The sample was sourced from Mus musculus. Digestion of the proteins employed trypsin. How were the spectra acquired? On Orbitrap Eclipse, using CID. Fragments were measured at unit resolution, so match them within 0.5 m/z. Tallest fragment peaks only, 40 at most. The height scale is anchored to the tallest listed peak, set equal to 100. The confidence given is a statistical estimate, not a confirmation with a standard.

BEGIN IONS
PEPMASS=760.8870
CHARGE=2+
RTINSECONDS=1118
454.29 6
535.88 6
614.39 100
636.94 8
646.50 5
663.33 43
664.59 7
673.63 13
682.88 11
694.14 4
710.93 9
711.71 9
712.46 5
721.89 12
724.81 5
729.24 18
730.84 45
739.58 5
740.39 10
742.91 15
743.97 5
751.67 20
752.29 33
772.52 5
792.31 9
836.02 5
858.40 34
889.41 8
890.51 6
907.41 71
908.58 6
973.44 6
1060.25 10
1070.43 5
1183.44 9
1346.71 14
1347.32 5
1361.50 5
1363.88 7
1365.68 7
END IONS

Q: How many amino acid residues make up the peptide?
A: It contains 9 residues.

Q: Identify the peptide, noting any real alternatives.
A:
1) (tmtpro)-RSDEDYLYR (near certain, 99%)

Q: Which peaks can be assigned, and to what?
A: b5²⁺ 454.29; b6²⁺ 535.88; y4 614.39; b3-NH3 646.50; b3 663.33; y5 729.24; parent-H2O²⁺ 752.29; b4 792.31; y6 858.40; b5-H2O 889.41; b5 907.41; b5 13C 908.58; y7 973.44; y8 1060.25; b6 1070.43; b7 1183.44; b8 1346.71

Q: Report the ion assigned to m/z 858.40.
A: mz=858.40; ion=y6; description=the last 6 residues (EDYLYR), charge 1+